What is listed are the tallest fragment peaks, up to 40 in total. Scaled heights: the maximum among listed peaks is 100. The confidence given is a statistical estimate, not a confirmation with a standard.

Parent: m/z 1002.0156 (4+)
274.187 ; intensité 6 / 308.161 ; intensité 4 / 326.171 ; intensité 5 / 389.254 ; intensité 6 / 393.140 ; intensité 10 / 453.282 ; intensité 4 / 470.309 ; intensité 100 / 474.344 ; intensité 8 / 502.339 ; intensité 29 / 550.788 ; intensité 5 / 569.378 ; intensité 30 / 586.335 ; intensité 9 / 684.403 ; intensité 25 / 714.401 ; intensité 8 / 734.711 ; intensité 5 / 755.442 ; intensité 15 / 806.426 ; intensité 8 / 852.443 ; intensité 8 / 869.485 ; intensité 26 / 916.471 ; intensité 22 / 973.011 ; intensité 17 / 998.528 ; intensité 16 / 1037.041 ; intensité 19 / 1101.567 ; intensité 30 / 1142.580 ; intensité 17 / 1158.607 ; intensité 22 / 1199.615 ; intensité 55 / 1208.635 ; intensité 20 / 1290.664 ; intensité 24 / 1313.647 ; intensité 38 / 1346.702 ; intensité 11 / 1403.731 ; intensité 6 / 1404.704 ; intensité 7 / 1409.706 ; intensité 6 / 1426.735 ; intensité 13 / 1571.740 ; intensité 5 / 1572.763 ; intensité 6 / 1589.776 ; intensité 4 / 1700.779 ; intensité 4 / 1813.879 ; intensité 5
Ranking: {"KFLIPDYNDEIRQAQLQELTYLNGGSENADVPVVR": "99%"}
Calculated mass: 4004.0280 Da | Precursor mass error: +1.3 ppm | Bonds covered: 19 of 34 | Protein's organism: Mus musculus | Order taken from the database: K1-L3, P5-A14, L19-T20, G25-S26, P32-V33, V34-R35
Interpreted peaks: {"470.309": "y(4)", "1199.615": "y(12)", "1313.647": "y(13)", "569.378": "y(5)", "1101.567": "b(18)++", "502.339": "b(4)", "869.485": "y(8)", "684.403": "y(6)", "916.471": "b(15)++", "1208.635": "b(20)++", "1037.041": "b(17)++", "973.011": "b(16)++", "1142.580": "y(11)", "998.528": "y(9)", "755.442": "y(7)", "1426.735": "y(14)", "1346.702": "b(22)++", "393.140": "internal-DYN", "852.443": "b(14)++", "474.344": "a(4)", "1409.706": "y(14)-NH3", "1403.731": "b(23)++", "389.254": "b(3)", "274.187": "y(2)", "1572.763": "y(15)-NH3", "734.711": "b(18)+++", "326.171": "internal-IPD", "453.282": "y(4)-NH3"}

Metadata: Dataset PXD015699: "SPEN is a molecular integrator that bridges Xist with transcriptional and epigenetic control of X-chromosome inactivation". Species of origin: Mus musculus. Recorded for this sample: material: nuclear extract; extract: GFP-trap immunoprecipitate. The proteins were cleaved with trypsin. MS instrument: Q Exactive HF-X | fragmentation: HCD.